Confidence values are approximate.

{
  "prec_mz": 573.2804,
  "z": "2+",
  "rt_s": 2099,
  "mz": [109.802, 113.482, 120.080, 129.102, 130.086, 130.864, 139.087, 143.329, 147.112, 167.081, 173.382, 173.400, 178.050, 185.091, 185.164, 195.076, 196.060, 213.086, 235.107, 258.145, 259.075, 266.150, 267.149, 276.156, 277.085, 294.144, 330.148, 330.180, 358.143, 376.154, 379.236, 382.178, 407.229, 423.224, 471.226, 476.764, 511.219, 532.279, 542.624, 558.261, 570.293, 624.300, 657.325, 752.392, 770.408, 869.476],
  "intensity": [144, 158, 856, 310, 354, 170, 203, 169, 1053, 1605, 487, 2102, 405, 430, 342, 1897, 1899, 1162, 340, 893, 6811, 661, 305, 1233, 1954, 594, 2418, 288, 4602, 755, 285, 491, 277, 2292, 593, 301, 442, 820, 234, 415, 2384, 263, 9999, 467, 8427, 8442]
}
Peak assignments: 120.080: imm F, 129.102: y1-H2O, 130.086: y1-NH3, 147.112: y1, 213.086: b2-CH4SO, 235.107: int. SF, 258.145: y2-H2O, 259.075: b2-H2O, 276.156: y2, 277.085: b2, 358.143: b3-H2O, 376.154: b3, 382.178: int. SFF, 423.224: y3, 471.226: b4-H2O, 511.219: int. SFFE, 558.261: b5-H2O, 570.293: y4, 657.325: y5, 752.392: y6-H2O, 770.408: y6, 869.476: y7
Peptide call: EM(+15.99)VLSFFEK, probability 99%
Modifications: oxidation on M2
Formula: C53H80N10O16S
Calculated monoisotopic mass: 1144.5474 Da
Matched intensity: 77%
Species: Ferrimicrobium acidiphilum
Stretches of unproven order: E1-M2

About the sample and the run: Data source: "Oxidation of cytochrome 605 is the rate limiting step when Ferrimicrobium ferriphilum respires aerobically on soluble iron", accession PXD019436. This sample is of Ferrimicrobium acidiphilum DSM 19497 origin. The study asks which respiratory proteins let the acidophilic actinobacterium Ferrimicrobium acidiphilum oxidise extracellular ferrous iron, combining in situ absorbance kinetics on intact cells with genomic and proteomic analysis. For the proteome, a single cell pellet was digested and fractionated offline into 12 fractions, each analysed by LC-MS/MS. The sample: run type: fraction series; strain: DSM 19497; material: cells; fraction: basic reverse phase fraction 11. Proteins were subjected to digestion with trypsin. These are HCD spectra acquired on Orbitrap Fusion.